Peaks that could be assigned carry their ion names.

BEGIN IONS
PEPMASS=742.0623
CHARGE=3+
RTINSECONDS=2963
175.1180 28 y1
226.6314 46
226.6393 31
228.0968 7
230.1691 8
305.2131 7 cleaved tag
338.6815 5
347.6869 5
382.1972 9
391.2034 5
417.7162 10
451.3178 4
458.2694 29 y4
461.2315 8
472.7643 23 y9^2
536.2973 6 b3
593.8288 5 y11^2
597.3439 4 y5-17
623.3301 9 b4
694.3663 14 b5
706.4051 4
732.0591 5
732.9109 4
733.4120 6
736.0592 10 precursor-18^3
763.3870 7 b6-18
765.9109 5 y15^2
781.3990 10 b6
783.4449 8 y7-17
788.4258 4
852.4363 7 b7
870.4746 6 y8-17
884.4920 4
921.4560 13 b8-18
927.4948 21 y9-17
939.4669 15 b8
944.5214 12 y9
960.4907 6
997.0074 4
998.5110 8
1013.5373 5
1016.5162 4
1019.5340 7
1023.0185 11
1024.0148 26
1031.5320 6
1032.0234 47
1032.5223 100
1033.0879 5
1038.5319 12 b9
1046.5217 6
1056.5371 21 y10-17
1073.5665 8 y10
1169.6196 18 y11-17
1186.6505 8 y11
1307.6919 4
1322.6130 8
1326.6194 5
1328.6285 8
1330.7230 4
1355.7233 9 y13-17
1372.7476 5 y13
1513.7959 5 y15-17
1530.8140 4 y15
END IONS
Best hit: [TMTpro]-GSSSASASVIEGSSVRPVSR
Chance of being right: 99%
Intensity explained: 43%; Protein match: Unconventional myosin-XVIIIa (Myo18a, A0A4Y5WWJ7); Location: 2197-2216; Organism: Mus musculus; Observed mass: 2223.165 Da

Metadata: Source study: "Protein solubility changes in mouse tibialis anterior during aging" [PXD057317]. Organism of origin: Mus musculus. Sample conditions: material: tibialis anterior muscle; fraction: 54. The proteins had been digested by trypsin. Data were collected with HCD fragmentation on Orbitrap Exploris 480.